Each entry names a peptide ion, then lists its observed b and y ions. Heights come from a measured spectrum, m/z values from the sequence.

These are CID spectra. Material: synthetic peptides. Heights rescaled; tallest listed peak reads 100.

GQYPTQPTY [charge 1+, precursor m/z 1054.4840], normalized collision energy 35
349.151	1 <b3>
380.182	6 <y3>
446.203	1 <b4>
508.240	5 <y4>
547.251	3 <b5>
609.288	1 <y5>
675.310	100 <b6>
706.341	98 <y6>
772.362	3 <b7>
869.404	57 <y7>
873.410	13 <b8>
997.463	1 <y8>

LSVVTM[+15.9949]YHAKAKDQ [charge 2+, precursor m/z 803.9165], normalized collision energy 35
262.103	3 <y2>
300.192	3 <b3>
390.198	10 <y3>
399.217	5 <y7++>
399.260	5 <b4>
461.235	17 <y4>
474.236	1 <b8++>
480.749	1 <y8++>
500.308	3 <b5>
554.266	2 <y9++>
573.802	7 <b10++>
589.330	19 <y5>
604.790	11 <y10++>
609.321	7 <b11++>
647.343	2 <b6>
654.324	15 <y11++>
660.367	22 <y6>
673.368	36 <b12++>
703.858	17 <y12++>
730.882	100 <b13++>
747.375	6 <y13++>
797.426	6 <y7>
810.407	1 <b7>
947.466	20 <b8>
960.490	14 <y8>
1018.503	17 <b9>
1107.525	8 <y9>
1146.598	20 <b10>
1208.573	17 <y10>
1217.635	10 <b11>
1307.641	4 <y11>
1345.730	3 <b12>
1406.710	1 <y12>
1460.757	4 <b13>
1493.742	1 <y13>

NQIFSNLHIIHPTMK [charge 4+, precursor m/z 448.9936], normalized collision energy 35
147.113	1 <y1>
205.109	1 <y5+++>
238.631	8 <y4++>
242.804	13 <y6+++>
243.109	13 <b2>
278.153	1 <y2>
280.498	3 <y7+++>
307.160	1 <y5++>
326.185	1 <y8+++>
356.193	5 <b3>
363.879	2 <y9+++>
379.201	2 <y3>
401.894	3 <y10+++>
420.244	3 <y7++>
430.904	20 <y11+++>
472.258	1 <b12+++>
476.254	7 <y4>
477.743	3 <b8++>
479.927	86 <y12+++>
488.773	5 <y8++>
503.261	1 <b4>
505.940	1 <b13+++>
517.622	100 <y13+++>
534.285	1 <b9++>
545.315	1 <y9++>
549.621	2 <b14+++>
560.308	2 <y14+++>
590.293	1 <b5>
590.827	1 <b10++>
602.337	2 <y10++>
613.313	1 <y5>
645.853	23 <y11++>
659.357	8 <b11++>
704.336	1 <b6>
719.387	9 <y12++>
726.397	1 <y6>
758.407	1 <b13++>
775.929	1 <y13++>
817.420	1 <b7>
839.481	1 <y7>
976.540	1 <y8>
1067.563	1 <b9>
1180.647	1 <b10>

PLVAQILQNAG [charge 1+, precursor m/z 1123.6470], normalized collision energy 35
381.250	3 <b4>
389.178	1 <y4>
502.262	1 <y5>
509.308	14 <b5>
615.346	1 <y6>
622.392	32 <b6>
735.476	26 <b7>
743.405	3 <y7>
814.442	3 <y8>
863.535	39 <b8>
913.510	1 <y9>
977.578	33 <b9>
1026.594	1 <y10>
1048.615	100 <b10>

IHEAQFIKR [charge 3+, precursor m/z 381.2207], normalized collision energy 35
126.079	1 <b2++>
152.111	1 <y2++>
175.119	6 <y1>
190.600	1 <b3++>
208.653	1 <y3++>
226.119	1 <b4++>
251.150	46 <b2>
282.187	4 <y4++>
290.148	2 <b5++>
303.214	12 <y2>
346.216	3 <y5++>
363.682	5 <b6++>
381.735	1 <y6++>
416.298	12 <y3>
420.224	1 <b7++>
446.256	100 <y7++>
451.230	3 <b4>
484.272	1 <b8++>
514.785	47 <y8++>
563.366	14 <y4>
579.289	5 <b5>
691.425	2 <y5>
726.357	3 <b6>
762.462	2 <y6>
839.441	1 <b7>
891.505	1 <y7>

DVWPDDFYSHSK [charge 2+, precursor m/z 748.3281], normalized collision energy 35
215.103	1 <b2>
234.145	1 <y2>
371.204	2 <y3>
401.182	8 <b3>
442.201	1 <y7++>
458.236	2 <y4>
498.235	2 <b4>
499.714	1 <y8++>
548.241	12 <y9++>
613.262	1 <b5>
621.299	4 <y5>
641.280	93 <y10++>
690.815	5 <y11++>
728.289	1 <b6>
768.367	5 <y6>
875.357	1 <b7>
883.394	4 <y7>
998.421	4 <y8>
1038.420	1 <b8>
1095.474	100 <y9>
1125.452	1 <b9>
1262.511	2 <b10>
1281.553	4 <y10>
1349.543	1 <b11>

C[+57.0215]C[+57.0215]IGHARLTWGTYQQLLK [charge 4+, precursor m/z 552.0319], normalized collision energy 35
187.144	3 <y3++>
251.173	3 <y4++>
260.197	12 <y2>
314.620	3 <b5++>
315.203	8 <y5++>
321.069	5 <b2>
323.490	1 <b8+++>
350.139	3 <b6++>
357.173	2 <b9+++>
373.281	14 <y3>
396.734	27 <y6++>
419.199	12 <b10+++>
428.189	9 <b7++>
434.153	6 <b3>
438.206	19 <b11+++>
447.258	14 <y7++>
471.889	44 <b12+++>
475.769	10 <y8++>
491.174	8 <b4>
501.340	49 <y4>
502.952	11 <y12+++>
526.243	33 <b13+++>
526.631	24 <y13+++>
535.255	18 <b9++>
568.929	27 <b14+++>
591.325	4 <y15+++>
611.615	49 <b15+++>
619.332	10 <y10++>
628.233	17 <b5>
628.295	17 <b10++>
629.398	86 <y5>
649.310	18 <b16+++>
656.806	56 <b11++>
682.363	6 <y17+++>
687.005	31 <b17+++>
699.270	13 <b6>
707.329	100 <b12++>
753.925	3 <y12++>
788.861	10 <b13++>
789.444	18 <y13++>
792.461	36 <y6>
852.890	7 <b14++>
855.371	1 <b7>
857.973	2 <y14++>
886.484	1 <y15++>
893.509	4 <y7>
916.920	26 <b15++>
943.026	1 <y16++>
950.531	2 <y8>
968.455	1 <b8>
973.462	20 <b16++>
1069.503	1 <b9>
1576.715	1 <b13>